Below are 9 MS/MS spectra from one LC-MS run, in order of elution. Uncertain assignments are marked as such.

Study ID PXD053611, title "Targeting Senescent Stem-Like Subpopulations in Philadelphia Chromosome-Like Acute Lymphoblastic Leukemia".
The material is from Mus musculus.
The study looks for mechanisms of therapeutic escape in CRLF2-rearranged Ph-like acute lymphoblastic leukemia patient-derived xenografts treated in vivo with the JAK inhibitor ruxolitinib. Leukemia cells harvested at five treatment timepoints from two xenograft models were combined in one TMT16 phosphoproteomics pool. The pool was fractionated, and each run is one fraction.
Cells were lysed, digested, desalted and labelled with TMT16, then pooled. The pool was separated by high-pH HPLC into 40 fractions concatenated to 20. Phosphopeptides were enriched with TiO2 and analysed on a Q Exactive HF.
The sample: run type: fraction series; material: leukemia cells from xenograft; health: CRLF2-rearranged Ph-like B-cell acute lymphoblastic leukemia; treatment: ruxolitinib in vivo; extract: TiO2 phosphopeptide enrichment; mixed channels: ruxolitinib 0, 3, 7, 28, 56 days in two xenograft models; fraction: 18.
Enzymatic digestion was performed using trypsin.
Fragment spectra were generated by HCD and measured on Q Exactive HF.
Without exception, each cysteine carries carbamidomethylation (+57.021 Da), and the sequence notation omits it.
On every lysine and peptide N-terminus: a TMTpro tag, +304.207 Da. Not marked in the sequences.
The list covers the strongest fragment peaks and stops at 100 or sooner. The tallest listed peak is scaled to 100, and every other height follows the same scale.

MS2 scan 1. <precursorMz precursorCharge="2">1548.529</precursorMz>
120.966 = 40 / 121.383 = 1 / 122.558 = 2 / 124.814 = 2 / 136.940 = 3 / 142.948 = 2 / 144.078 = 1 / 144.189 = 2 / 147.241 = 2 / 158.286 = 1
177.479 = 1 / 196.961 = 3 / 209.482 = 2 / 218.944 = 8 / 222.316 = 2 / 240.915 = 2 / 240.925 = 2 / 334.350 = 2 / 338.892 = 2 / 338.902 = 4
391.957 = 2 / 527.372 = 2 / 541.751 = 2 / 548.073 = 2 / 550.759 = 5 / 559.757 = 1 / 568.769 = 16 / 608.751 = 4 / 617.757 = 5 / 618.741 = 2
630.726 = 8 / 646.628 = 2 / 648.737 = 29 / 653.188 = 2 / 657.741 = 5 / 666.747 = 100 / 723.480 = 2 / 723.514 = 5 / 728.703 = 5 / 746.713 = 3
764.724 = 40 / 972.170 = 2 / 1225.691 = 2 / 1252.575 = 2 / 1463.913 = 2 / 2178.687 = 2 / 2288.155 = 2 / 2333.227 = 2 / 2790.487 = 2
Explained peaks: nothing assigned
Match: no peptide assigned

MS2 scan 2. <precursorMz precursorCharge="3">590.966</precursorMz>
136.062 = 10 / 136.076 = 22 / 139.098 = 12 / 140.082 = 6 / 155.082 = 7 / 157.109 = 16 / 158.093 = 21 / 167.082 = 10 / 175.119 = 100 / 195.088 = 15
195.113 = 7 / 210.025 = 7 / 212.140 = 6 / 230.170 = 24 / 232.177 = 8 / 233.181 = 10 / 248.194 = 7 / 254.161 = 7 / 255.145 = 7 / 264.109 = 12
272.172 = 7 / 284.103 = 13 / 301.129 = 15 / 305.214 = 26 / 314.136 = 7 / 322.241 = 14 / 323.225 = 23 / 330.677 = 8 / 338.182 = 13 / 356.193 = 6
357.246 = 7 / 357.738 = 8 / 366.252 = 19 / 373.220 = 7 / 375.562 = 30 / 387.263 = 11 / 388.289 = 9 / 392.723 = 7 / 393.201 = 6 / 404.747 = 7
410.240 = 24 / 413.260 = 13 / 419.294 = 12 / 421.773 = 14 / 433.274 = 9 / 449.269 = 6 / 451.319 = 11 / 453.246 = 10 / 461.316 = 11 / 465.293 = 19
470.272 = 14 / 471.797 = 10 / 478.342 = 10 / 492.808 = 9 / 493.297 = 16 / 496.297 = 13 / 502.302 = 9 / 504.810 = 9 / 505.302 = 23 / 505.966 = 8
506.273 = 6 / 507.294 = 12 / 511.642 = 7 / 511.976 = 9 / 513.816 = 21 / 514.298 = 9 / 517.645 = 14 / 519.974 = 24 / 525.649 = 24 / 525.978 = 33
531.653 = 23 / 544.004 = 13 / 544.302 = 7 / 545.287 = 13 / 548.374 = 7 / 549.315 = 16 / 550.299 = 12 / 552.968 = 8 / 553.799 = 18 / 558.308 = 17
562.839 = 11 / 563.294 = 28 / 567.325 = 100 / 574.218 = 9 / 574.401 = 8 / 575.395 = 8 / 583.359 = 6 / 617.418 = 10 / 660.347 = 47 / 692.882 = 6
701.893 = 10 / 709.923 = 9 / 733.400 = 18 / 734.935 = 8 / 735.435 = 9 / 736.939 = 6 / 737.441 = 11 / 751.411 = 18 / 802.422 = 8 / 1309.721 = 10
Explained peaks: nothing assigned
Match: no confident match

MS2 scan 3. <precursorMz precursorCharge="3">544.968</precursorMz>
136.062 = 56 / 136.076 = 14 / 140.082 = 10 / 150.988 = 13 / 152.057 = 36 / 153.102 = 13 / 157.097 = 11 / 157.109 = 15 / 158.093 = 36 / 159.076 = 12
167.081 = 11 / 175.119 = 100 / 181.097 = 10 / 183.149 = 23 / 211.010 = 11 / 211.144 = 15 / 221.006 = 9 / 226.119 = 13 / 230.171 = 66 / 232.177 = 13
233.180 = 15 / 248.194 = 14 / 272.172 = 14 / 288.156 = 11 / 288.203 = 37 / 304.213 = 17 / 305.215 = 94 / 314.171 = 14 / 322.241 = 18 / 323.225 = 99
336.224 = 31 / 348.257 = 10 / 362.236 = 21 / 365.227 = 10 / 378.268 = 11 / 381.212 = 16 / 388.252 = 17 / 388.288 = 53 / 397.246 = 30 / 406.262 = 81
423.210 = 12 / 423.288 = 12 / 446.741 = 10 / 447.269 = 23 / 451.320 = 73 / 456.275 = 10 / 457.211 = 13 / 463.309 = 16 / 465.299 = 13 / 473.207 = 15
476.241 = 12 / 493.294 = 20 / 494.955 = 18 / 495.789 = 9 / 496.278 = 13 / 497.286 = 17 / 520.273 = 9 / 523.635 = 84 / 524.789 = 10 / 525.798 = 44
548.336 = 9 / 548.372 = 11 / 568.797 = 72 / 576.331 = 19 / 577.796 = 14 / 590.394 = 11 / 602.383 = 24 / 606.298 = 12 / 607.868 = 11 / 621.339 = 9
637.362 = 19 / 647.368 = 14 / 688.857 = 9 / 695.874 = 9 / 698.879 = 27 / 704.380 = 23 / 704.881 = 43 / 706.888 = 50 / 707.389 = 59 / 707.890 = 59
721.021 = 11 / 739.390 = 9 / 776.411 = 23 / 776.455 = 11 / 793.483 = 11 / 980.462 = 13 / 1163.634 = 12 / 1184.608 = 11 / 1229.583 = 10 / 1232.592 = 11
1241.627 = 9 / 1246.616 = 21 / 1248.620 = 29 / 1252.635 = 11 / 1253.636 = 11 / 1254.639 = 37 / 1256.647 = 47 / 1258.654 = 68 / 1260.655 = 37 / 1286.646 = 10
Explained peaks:
* 451.320 = y1 +K
* 304.213 = y2 2+ +R
* 793.483 = y4 +GE
* 397.246 = y4 2+
* 497.286 = y6 2+ +AE
* 406.262 = b1 +T
* 493.294 = b2 +S
* 590.394 = y2-NH3
* 776.455 = y4-NH3
* 1163.634 = y8-CH4SO
* 576.331 = b3-CH4SO
* 647.368 = b4-CH4SO
* 776.411 = b5-CH4SO
* 378.268 = a1
* 465.299 = a2
* 523.635 = precursor-CH4SO 3+
* 305.215 = cleaved tag
Match: TSM(+15.99)AEGERK, 0.80; or something unlisted, 0.20

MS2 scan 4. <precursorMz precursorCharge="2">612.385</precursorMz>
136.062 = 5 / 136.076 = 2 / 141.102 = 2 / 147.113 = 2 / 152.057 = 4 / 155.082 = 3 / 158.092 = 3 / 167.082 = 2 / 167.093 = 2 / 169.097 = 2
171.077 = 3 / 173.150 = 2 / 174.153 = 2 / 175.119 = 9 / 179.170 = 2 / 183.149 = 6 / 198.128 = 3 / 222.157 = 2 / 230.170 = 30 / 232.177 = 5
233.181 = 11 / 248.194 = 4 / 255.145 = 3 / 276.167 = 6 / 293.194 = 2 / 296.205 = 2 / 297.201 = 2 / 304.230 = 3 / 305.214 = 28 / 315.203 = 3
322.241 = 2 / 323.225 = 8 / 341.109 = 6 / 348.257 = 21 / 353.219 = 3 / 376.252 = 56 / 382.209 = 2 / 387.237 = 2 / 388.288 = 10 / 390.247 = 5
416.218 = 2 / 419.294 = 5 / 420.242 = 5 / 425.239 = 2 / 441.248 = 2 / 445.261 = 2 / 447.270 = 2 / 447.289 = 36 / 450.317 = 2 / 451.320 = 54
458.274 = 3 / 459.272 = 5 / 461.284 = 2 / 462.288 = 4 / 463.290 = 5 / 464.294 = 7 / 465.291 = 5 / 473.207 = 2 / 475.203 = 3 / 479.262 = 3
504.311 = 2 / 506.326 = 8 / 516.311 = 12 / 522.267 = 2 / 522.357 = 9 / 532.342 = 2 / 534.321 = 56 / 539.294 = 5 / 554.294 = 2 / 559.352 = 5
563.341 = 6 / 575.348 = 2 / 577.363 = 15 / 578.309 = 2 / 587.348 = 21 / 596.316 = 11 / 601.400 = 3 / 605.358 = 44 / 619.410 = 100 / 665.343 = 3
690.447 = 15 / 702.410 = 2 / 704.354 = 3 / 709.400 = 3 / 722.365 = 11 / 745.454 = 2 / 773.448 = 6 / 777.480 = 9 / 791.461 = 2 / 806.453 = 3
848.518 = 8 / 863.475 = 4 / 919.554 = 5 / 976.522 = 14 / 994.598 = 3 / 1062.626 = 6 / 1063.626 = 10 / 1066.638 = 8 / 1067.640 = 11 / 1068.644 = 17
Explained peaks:
* 451.320 = y1 +K
* 522.357 = y2 +A
* 619.410 = y3 +P
* 690.447 = y4 +A
* 777.480 = y5 +S
* 848.518 = y6 +A
* 376.252 = b1 +A
* 447.289 = b2 +A
* 534.321 = b3 +S
* 605.358 = b4 +A
* 702.410 = b5 +P
* 773.448 = b6 +A
* 601.400 = y3-H2O
* 516.311 = b3-H2O
* 587.348 = b4-H2O
* 348.257 = a1
* 419.294 = a2
* 506.326 = a3
* 577.363 = a4
* 745.454 = a6
* 141.102 = int(AP-CO)
* 169.097 = int(AP)
* 305.214 = cleaved tag
Match: AASAPAK, 0.85; or something unlisted, 0.15
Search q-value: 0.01
Protein match: Treacle protein (Tcof1, O08784)

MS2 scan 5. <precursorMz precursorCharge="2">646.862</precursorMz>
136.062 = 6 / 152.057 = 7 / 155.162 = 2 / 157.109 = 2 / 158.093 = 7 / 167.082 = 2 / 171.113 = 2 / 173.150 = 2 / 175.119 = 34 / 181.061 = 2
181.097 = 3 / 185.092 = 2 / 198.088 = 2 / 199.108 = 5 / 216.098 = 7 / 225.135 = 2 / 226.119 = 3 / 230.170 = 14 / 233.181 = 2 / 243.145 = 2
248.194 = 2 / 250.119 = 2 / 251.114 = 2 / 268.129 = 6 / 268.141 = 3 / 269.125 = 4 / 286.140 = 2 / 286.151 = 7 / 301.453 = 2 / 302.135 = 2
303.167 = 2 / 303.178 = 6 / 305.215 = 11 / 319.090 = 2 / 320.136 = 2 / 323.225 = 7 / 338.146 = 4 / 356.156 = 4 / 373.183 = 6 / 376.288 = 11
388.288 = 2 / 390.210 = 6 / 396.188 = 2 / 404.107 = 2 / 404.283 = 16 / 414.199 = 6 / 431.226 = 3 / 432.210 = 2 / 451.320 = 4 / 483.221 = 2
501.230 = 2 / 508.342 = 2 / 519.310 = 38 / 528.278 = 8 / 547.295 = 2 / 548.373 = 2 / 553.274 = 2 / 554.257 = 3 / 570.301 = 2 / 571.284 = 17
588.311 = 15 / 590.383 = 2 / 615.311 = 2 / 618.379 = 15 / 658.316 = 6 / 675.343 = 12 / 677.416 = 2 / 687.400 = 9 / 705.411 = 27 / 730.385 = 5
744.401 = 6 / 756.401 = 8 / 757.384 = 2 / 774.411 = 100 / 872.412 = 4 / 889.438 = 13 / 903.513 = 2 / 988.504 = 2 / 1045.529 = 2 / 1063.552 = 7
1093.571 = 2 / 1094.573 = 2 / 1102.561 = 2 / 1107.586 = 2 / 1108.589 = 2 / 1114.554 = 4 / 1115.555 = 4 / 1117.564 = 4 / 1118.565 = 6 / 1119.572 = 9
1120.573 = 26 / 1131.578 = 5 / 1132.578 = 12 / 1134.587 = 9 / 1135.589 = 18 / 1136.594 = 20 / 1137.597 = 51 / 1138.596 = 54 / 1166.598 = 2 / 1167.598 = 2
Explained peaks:
* 175.119 = y1 +R
* 303.178 = y2 +Q
* 390.210 = y3 +S
* 588.311 = y5 +PT
* 675.343 = y6 +S
* 774.411 = y7 +V
* 889.438 = y8 +D
* 404.283 = b1 +V
* 519.310 = b2 +D
* 618.379 = b3 +V
* 705.411 = b4 +S
* 903.513 = b6 +PT
* 157.109 = y1-H2O
* 158.093 = y1-NH3
* 286.151 = y2-NH3
* 373.183 = y3-NH3
* 570.301 = y5-H2O
* 571.284 = y5-NH3
* 658.316 = y6-NH3
* 756.401 = y7-H2O
* 757.384 = y7-NH3
* 872.412 = y8-NH3
* 687.400 = b4-H2O
* 376.288 = a1
* 590.383 = a3
* 677.416 = a4
* 167.082 = int(SP-H2O)
* 171.113 = int(PT-CO)
* 181.097 = int(PT-H2O)
* 185.092 = int(SP)
* 198.088 = int(SQ-H2O)
* 199.108 = int(PT)
* 216.098 = int(SQ)
* 268.129 = int(SPT-H2O)
* 286.140 = int(SPT)
* 302.135 = int(DVS)
* 414.199 = int(PTSQ)
* 305.215 = cleaved tag
Match: VDVSPTSQR, 0.95
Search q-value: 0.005
Protein match: Aconitate hydratase, mitochondrial (Aco2, Q99KI0)

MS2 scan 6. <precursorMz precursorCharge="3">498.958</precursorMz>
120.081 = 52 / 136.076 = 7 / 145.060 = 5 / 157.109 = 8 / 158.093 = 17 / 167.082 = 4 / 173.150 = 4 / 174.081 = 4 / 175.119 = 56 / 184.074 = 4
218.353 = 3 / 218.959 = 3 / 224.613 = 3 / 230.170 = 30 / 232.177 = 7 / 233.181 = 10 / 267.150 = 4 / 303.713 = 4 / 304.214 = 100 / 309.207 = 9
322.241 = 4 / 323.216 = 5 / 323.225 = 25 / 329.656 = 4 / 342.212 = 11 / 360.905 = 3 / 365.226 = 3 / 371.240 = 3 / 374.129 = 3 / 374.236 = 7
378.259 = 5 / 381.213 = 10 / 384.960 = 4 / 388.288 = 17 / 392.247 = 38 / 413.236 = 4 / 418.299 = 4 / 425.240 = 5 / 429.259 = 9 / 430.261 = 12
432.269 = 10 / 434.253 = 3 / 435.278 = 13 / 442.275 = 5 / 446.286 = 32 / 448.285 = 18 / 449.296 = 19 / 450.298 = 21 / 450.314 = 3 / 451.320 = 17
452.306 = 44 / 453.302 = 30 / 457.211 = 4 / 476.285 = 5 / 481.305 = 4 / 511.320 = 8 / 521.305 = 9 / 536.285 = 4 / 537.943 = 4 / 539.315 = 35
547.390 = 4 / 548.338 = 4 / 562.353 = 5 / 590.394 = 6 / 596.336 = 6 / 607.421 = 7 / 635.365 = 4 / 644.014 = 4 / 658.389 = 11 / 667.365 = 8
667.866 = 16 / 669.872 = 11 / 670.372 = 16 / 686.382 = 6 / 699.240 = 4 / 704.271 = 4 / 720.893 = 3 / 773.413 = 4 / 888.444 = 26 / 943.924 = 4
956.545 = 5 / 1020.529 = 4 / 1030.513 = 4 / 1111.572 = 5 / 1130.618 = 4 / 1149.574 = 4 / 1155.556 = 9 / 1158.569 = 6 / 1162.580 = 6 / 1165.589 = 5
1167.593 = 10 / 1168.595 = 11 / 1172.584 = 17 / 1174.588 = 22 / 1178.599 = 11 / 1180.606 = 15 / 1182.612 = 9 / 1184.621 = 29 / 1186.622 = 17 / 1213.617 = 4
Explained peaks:
* 175.119 = y1 +R
* 607.421 = y2 +K
* 304.214 = y2 2+
* 956.545 = y5 +FSD
* 392.247 = b1 +S
* 539.315 = b2 +F
* 686.382 = b3 +F
* 773.413 = b4 +S
* 888.444 = b5 +D
* 157.109 = y1-H2O
* 158.093 = y1-NH3
* 590.394 = y2-NH3
* 521.305 = b2-H2O
* 511.320 = a2
* 658.389 = a3
* 635.365 = int(SDK)
* 120.081 = Imm-F
Match: SFFSDKR, 0.75; or something unlisted, 0.25

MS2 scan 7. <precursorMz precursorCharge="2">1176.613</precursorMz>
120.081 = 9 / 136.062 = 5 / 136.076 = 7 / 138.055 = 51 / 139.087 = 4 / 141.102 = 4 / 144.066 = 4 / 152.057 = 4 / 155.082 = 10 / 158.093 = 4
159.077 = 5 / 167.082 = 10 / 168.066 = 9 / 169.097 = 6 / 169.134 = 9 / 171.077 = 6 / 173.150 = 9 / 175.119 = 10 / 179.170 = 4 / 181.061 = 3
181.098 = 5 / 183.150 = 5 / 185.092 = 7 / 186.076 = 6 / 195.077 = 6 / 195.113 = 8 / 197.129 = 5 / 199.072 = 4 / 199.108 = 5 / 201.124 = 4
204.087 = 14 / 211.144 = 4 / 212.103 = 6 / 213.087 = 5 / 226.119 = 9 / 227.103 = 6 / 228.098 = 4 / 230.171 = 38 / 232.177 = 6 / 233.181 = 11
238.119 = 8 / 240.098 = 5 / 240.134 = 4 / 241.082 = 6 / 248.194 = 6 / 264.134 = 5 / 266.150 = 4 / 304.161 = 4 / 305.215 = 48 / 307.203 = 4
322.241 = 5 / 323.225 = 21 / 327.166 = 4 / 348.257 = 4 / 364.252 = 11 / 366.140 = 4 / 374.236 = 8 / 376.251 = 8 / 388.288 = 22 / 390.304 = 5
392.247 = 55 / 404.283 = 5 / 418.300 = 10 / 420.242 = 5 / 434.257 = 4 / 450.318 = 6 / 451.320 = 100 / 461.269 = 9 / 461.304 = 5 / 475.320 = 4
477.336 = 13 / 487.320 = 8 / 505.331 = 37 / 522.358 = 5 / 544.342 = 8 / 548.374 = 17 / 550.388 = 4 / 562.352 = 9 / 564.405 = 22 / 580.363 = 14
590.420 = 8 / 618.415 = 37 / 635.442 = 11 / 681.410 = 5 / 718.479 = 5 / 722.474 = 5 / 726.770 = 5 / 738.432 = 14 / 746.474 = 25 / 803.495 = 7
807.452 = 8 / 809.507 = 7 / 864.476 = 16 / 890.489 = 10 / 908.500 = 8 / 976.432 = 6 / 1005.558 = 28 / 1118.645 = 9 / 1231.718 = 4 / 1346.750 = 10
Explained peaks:
* 451.320 = y1 +K
* 580.363 = y2 +E
* 681.410 = y3 +T
* 738.432 = y4 +G
* 392.247 = b1 +S
* 505.331 = b2 +L
* 618.415 = b3 +L
* 746.474 = b4 +Q
* 803.495 = b5 +G
* 1005.558 = b7 +SD
* 1118.645 = b8 +L
* 1231.718 = b9 +L
* 1346.750 = b10 +D
* 562.352 = y2-H2O
* 807.452 = y5-H3PO4
* 908.500 = y6-H3PO4
* 487.320 = b2-H2O
* 364.252 = a1
* 477.336 = a2
* 590.420 = a3
* 718.479 = a4
* 305.215 = cleaved tag
Match: SLLQGSDLLDTS(+79.97)GTEK, 0.80; or SLLQGSDLLDT(+79.97)SGTEK, 0.20
Protein match: CASP8-associated protein 2 (Casp8ap2, Q9WUF3)

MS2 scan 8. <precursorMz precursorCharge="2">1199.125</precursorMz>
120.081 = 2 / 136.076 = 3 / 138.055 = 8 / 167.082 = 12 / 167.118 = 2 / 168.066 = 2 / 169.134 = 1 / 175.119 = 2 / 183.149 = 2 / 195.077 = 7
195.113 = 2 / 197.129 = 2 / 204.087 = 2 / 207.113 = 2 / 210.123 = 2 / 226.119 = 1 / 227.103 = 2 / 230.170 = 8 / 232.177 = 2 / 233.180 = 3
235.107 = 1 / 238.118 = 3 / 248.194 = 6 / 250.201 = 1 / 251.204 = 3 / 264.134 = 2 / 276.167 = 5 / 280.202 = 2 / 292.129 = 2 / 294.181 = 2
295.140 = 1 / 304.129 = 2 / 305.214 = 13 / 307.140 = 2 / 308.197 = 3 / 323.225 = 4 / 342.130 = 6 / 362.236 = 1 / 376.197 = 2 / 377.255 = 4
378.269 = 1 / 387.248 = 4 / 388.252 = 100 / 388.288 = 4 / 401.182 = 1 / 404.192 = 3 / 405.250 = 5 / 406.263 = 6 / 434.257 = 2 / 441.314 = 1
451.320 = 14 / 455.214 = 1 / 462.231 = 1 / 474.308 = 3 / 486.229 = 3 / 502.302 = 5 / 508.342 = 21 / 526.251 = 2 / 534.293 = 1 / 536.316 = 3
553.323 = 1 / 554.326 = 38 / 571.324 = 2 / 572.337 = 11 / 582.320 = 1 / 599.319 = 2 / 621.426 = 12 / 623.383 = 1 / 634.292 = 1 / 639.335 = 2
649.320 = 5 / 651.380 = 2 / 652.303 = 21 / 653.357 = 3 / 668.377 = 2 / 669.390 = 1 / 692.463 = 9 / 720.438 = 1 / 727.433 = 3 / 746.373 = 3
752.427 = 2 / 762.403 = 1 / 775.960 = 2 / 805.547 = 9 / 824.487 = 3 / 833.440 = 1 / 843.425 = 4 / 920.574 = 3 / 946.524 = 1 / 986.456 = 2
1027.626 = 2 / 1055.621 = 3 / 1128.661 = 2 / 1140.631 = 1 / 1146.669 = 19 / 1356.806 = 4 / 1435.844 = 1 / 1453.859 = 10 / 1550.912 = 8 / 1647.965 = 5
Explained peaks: nothing assigned
Match: no peptide assigned

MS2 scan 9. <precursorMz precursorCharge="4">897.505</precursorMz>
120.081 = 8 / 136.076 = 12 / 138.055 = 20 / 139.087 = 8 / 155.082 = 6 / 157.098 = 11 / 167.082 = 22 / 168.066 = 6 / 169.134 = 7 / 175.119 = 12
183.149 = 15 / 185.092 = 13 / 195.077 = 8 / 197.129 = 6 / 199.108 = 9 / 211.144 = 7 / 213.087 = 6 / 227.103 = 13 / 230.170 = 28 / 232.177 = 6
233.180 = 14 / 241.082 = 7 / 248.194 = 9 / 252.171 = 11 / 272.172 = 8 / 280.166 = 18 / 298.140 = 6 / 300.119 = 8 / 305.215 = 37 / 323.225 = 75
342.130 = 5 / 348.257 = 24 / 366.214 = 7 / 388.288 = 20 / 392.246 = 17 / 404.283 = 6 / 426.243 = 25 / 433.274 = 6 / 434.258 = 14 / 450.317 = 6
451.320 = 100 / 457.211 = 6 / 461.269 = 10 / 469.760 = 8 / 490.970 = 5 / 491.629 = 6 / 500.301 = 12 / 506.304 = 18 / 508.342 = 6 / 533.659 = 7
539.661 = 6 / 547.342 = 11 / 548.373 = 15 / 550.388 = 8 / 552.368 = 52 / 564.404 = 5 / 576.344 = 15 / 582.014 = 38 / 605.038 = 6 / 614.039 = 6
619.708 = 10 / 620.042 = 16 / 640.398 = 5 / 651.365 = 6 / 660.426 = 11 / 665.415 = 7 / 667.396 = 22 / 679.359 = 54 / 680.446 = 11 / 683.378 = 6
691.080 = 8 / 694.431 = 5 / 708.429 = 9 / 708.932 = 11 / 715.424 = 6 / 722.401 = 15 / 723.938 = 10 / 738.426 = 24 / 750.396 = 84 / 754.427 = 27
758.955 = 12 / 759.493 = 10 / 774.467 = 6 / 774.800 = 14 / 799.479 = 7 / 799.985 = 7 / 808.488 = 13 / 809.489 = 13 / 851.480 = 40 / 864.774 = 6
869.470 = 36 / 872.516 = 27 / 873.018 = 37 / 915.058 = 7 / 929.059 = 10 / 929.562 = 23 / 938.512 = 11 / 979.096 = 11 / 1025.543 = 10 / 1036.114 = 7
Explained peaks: nothing assigned
Match: unidentified